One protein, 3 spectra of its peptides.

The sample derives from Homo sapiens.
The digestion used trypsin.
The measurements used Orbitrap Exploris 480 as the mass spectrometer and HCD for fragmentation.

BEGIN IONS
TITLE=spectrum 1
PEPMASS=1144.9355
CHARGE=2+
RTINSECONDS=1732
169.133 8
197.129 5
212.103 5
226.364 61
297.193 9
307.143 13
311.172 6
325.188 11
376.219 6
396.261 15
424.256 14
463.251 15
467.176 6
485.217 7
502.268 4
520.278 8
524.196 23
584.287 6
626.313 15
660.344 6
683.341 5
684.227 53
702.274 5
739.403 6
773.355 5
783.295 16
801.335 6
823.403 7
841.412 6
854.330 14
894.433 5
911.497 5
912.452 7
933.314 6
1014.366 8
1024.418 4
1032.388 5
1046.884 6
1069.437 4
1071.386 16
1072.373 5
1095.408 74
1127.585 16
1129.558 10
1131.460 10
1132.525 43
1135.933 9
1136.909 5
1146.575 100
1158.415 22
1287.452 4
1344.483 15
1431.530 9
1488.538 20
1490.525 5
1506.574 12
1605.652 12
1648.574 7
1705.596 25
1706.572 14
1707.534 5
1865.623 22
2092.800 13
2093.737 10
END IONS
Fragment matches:
m/z 1095.408: y21(2+)
m/z 684.227: y5
m/z 1705.596: y16
m/z 524.196: y4
m/z 1865.623: y17
m/z 1158.415: y10
m/z 1488.538: y14
m/z 1071.386: y9
m/z 783.295: y6
m/z 396.261: a5
m/z 1344.483: y12
m/z 424.256: b5
m/z 854.330: y7
m/z 307.143: y2
m/z 1605.652: b17
m/z 1506.574: b16
m/z 325.188: int PGGI
m/z 1131.460: b12
m/z 1135.933: precursor-18(2+)
m/z 1431.530: y13
m/z 1014.366: y8
m/z 169.133: a2
m/z 1648.574: y15
m/z 485.217: int PGGIC[Carbamidomethyl]
m/z 801.335: b8
m/z 584.287: b6
m/z 467.176: y3
m/z 933.314: y17(2+)
m/z 311.172: b4
m/z 1046.884: y20(2+)
m/z 212.103: int PGG
m/z 197.129: b2
m/z 1287.452: y11
Putative peptide: VPGGIC[Carbamidomethyl]GC[Carbamidomethyl]GSGESGC[Carbamidomethyl]AVC[Carbamidomethyl]GC[Carbamidomethyl]C[Carbamidomethyl]K 99%

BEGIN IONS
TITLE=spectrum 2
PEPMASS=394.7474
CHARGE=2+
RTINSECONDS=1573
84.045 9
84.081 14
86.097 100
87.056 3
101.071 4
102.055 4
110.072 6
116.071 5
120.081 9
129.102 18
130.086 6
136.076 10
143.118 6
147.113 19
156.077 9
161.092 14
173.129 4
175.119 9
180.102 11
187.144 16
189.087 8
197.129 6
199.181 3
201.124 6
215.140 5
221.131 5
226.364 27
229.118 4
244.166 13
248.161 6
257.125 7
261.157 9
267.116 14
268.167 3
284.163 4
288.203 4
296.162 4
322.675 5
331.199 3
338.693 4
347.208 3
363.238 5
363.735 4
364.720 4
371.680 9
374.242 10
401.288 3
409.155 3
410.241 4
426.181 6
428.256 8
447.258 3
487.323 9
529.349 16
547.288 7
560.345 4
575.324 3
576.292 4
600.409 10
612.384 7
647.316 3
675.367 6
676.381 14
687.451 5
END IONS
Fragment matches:
m/z 86.097: imm. L/I
m/z 147.113: y1
m/z 129.102: y1-18
m/z 84.081: imm. K-17
m/z 161.092: a2
m/z 244.166: y4(2+)
m/z 600.409: y5
m/z 374.242: y3
m/z 487.323: y4
m/z 261.157: y2
m/z 189.087: b2
m/z 130.086: y1-17
m/z 687.451: y6
m/z 284.163: b3-18
m/z 87.056: imm. N
Putative peptide: TSLILNK 99%

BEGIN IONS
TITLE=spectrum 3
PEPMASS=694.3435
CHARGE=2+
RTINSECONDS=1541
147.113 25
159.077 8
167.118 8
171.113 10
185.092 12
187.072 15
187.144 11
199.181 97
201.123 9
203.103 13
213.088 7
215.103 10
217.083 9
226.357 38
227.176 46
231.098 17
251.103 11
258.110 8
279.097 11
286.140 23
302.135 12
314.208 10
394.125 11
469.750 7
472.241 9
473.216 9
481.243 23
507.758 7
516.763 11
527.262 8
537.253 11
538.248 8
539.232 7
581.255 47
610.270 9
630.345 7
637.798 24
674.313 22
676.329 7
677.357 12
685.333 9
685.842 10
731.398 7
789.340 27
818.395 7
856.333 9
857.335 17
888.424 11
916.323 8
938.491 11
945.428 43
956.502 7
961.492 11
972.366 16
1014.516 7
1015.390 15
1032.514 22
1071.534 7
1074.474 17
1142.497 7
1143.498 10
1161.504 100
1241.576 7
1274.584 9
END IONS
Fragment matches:
m/z 1161.504: y10
m/z 199.181: a2
m/z 581.255: y10(2+)
m/z 227.176: b2
m/z 945.428: y8
m/z 789.340: y6
m/z 147.113: y1
m/z 637.798: y11(2+)
m/z 286.140: int EGV
m/z 674.313: y5
m/z 1074.474: y9
m/z 187.072: int EG
m/z 537.253: y4
m/z 215.103: int VD
m/z 1143.498: y10-18
m/z 314.208: b3
m/z 1274.584: y11
m/z 685.333: precursor-18(2+)
m/z 473.216: y8(2+)
m/z 217.083: int SE
m/z 201.123: int LS
m/z 159.077: int EG-28
m/z 1241.576: b11
m/z 1142.497: b10
Putative peptide: ILSEGVDHC[Carbamidomethyl]MVK 90%

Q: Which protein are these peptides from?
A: E3 ubiquitin-protein ligase MYCBP2 (MYCBP2, O75592).